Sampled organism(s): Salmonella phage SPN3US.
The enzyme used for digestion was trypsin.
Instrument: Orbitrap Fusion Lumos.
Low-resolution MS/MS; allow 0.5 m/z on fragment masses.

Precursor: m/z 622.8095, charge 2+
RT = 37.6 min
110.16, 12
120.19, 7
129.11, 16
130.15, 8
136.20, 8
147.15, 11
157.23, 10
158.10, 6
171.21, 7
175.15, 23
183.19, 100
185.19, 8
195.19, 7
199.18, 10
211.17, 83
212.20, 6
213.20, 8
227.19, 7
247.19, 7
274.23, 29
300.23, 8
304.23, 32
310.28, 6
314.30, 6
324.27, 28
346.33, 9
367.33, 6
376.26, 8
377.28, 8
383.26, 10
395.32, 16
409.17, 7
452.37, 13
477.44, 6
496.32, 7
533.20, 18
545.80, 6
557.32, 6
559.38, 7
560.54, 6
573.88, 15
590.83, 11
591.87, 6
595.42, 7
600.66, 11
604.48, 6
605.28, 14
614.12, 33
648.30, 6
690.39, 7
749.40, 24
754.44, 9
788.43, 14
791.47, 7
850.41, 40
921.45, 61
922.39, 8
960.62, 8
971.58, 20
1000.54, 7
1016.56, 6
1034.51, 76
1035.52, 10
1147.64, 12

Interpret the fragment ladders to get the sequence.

The neutral mass is 1243.604 Da for the 2+ precursor at m/z 622.8095.

From the C-terminus, the y series, with water plus one proton (19.018) as its origin:
y1 175.15: +156.13 = R
y2 304.23: +129.08 = E
y4 533.20: +228.97 = maybe D + N, or K/Q + T; order not shown
y5 648.30: +115.10 = D
y6 749.40: +101.10 = T
y7 850.41: +101.01 = T
y8 921.45: +71.04 = A
y9 1034.51: +113.06 = L/I
y10 1147.64: +113.13 = L/I
Subtract the last y ion from the whole peptide (MH+): 96.97 = P

b series | from N-terminus | start H+ (1.007):
b2 211.17: +210.16 = maybe L/I + P; order not shown
b3 324.27: +113.10 = L/I
b4 395.32: +71.05 = A
b5 496.32: +101.00 = T

Putting the steps together: PLLATTD(228.97 Da)ER. This is not a full sequence. L = Leu or Ile.

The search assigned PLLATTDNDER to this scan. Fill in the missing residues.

ND weighs 229.070, for the gap of 228.97.
The whole peptide comes to 1243.604 Da, against 1243.604 measured.

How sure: high, 99%
Peak annotations: 157.23 y1-H2O, 175.15 y1, 183.19 a2, 211.17 b2, 304.23 y2, 324.27 b3, 367.33 a4, 377.28 b4-H2O, 395.32 b4, 452.37 y8-H2O²⁺, 496.32 b5, 533.20 y4, 614.12 precursor-H2O²⁺, 648.30 y5, 749.40 y6, 850.41 y7, 921.45 y8, 922.39 y8 iso1, 1016.56 y9-H2O, 1034.51 y9, 1035.52 y9 iso1, 1147.64 y10